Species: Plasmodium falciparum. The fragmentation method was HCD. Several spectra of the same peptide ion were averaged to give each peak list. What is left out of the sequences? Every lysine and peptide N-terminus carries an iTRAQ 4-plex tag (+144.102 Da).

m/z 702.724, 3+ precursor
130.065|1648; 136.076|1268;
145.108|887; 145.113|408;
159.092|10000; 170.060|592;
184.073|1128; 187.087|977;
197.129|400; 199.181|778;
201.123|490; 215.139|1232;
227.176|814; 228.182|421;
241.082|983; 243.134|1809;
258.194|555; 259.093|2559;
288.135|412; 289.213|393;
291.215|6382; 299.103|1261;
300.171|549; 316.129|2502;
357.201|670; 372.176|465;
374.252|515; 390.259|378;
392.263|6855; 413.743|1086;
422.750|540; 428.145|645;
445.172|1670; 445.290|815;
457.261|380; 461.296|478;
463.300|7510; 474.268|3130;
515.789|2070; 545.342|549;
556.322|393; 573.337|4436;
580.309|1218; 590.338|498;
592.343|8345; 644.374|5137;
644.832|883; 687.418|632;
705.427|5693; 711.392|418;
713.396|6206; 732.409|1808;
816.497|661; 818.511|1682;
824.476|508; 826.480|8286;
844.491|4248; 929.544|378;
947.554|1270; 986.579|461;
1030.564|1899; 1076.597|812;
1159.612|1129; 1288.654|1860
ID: LSEVASLWEELLEATK - confident, 99%
Modifications: only the fixed ones
Calculated mass: 2105.1500 Da
Bond coverage: 13 of 15
Explained peaks: y1 291.215 | y2 392.263 | y3 463.300 | y4 592.343 | y5 705.427 | y6 818.511 | y7 947.554 | y8 1076.597 | b1 258.194 | b3 474.268 | b4 573.337 | b5 644.374 | b7 844.491 | b8 1030.564 | b9 1159.612 | b10 1288.654 | y2-H2O 374.252 | y3-H2O 445.290 | y5-H2O 687.418 | y7-H2O 929.544 | b6-H2O 713.396 | b7-H2O 826.480 | a4 545.342 | a7 816.497 | int. LL-CO 199.181 | int. SL 201.123 | int. EL-CO 215.139 | int. LL 227.176 | int. EE-H2O 241.082 | int. EL 243.134 | int. EE 259.093 | int. WE-CO 288.135 | int. LW 300.171 | int. WE 316.129 | int. EEL 372.176 | int. WEE 445.172 | imm(W) 159.092 | intact tag 145.108